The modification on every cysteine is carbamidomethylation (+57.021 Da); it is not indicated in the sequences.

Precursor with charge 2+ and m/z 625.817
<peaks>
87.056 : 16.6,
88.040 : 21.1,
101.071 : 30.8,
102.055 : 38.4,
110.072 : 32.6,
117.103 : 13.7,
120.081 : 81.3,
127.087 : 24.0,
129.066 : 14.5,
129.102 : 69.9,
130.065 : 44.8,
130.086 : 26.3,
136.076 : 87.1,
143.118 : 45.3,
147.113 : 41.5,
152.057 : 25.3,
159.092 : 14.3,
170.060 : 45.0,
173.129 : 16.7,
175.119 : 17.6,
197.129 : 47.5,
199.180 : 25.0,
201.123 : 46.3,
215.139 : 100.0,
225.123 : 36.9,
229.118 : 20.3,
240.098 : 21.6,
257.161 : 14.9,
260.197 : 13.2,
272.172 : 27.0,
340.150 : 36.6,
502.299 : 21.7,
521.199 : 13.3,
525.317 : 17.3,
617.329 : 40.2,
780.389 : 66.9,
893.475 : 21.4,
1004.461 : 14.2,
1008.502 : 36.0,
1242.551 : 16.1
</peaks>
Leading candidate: ELDLYDNQIK
Posterior probability: 99%
Monoisotopic mass: 1249.6190 Da | Intensity explained: 58% | Bond coverage: 7 of 9 | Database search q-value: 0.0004 | Species: Mus musculus
Assigned peaks:
- y1+, 147.113
- y2+, 260.197
- y4+, 502.299
- y5+, 617.329
- y6+, 780.389
- y7+, 893.475
- y8+, 1008.502
- y1-H2O+, 129.102
- y1-NH3+, 130.086
- b2-H2O+, 225.123
- b3-H2O+, 340.150
- a1+, 102.055
- a2+, 215.139
- int. LD-CO, 201.123
- int. LD, 229.118
- int. YDNQ, 521.199
- imm N, 87.056
- imm D, 88.040
- imm Q, 101.071
- imm Y, 136.076

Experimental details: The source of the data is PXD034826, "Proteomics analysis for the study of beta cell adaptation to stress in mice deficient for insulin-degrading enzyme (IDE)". Sample origin: Mus musculus. Recorded for this sample: strain: NOD; material: pancreatic islets. Proteolysis was carried out with trypsin. The peptides were measured on timsTOF. The software merged each recognised isotope cluster into one peak at charge 1.